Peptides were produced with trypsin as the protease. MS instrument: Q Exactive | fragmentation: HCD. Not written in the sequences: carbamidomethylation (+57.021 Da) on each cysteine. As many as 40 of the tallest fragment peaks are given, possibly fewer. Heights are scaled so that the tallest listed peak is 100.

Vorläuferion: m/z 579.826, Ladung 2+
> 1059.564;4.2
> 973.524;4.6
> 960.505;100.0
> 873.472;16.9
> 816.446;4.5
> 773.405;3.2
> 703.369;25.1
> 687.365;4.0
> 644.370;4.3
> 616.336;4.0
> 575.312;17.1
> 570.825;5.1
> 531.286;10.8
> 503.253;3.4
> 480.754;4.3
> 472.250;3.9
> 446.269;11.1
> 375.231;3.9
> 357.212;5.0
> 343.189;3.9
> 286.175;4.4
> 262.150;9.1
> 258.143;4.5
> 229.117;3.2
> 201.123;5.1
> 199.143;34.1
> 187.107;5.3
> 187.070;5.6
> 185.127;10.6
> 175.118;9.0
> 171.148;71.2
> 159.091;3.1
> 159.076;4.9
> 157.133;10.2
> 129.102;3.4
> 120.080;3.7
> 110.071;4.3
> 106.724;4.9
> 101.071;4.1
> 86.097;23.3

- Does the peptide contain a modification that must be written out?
  No, there is none to report.

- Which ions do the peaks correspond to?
  y1	175.118
y2	262.150
y3	375.231
y4	446.269
y5	575.312
y6	703.369
y7	816.446
y8	873.472
y9	960.505
y9^2	480.754
y10	1059.564
b2	199.143
b3	286.175
a2	171.148
prec-H2O^2	570.825
int(AI-CO)	157.133
int(AI)	185.127
int(VS)	187.107
int(IS)	201.123
int(SGL)	258.143
int(VSGL)	357.212
L/I immonium	86.097
Q immonium	101.071

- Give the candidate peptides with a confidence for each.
  VVSGLQEAISR
Certainty: very high, 99%

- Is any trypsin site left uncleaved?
  Zero missed sites.

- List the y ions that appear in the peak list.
  y1, y2, y3, y4, y5, y6, y7, y8, y9 and y10.